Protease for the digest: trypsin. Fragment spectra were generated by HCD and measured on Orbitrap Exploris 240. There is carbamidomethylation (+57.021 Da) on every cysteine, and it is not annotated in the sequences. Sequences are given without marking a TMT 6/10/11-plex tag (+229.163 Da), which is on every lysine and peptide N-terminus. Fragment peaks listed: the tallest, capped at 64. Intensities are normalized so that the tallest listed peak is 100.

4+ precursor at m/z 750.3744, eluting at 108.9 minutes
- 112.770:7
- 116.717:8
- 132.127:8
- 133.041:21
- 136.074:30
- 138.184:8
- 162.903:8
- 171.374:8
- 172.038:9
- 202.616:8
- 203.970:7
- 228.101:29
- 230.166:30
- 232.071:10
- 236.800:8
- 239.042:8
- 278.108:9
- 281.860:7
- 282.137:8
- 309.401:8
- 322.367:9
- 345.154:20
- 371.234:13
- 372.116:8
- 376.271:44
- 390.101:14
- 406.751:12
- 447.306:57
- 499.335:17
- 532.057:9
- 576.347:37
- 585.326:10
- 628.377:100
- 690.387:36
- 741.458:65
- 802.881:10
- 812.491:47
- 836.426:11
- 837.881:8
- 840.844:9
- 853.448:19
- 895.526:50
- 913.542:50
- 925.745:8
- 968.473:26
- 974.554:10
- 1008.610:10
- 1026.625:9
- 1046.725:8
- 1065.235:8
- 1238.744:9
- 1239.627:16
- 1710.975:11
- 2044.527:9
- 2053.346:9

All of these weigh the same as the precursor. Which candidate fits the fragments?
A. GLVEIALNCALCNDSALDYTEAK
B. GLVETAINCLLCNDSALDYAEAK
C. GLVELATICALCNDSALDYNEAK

C.

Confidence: firm, 99%
Peak annotations: y1 (376.271) | y2 (447.306) | y3 (576.347) | y4 (690.387) | y5 (853.448) | y6 (968.473) | y9 (1239.627) | b3 (499.335) | b4 (628.377) | b5 (741.458) | b6 (812.491) | b7 (913.542) | b8 (1026.625) | y5-NH3 (836.426) | b7-H2O (895.526) | b8-H2O (1008.610) | CA internal (232.071) | YN internal (278.108) | ICA internal (345.154) | CND internal (390.101) | immonium C(cam) (133.041) | immonium Y (136.074) | cleaved tag (230.166)